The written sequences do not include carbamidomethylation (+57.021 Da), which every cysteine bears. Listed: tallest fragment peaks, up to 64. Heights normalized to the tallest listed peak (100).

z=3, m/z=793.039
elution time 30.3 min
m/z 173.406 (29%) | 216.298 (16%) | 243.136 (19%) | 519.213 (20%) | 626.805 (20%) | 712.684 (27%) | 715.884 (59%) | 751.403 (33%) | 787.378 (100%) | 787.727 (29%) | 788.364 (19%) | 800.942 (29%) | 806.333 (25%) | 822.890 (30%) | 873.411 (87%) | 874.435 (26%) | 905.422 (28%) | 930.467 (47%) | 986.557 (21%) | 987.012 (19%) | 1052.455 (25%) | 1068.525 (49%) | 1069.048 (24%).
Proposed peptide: LEEM[Oxidation]ITAPSSHLFVAQDSDDR [90%]
Mods: oxidation on M4
Formula: C100H157N27O38S
Intensity explained: 39%
Cleavages seen: 7 of 20
Species: Ferrimicrobium acidiphilum
Measured neutral mass: 2376.095 Da
Peak annotations:
- 806.333: y7
- 1052.455: y9
- 787.378: y14++
- 822.890: y15++
- 873.411: y16++
- 243.136: b2
- 519.213: b4

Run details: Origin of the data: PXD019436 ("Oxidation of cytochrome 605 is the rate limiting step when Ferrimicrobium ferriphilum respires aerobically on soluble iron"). This one is from Ferrimicrobium acidiphilum DSM 19497. Sample conditions: strain: DSM 19497; material: cells. Proteins were proteolysed with trypsin. Fragmentation was carried out by HCD, with Orbitrap Fusion as the instrument.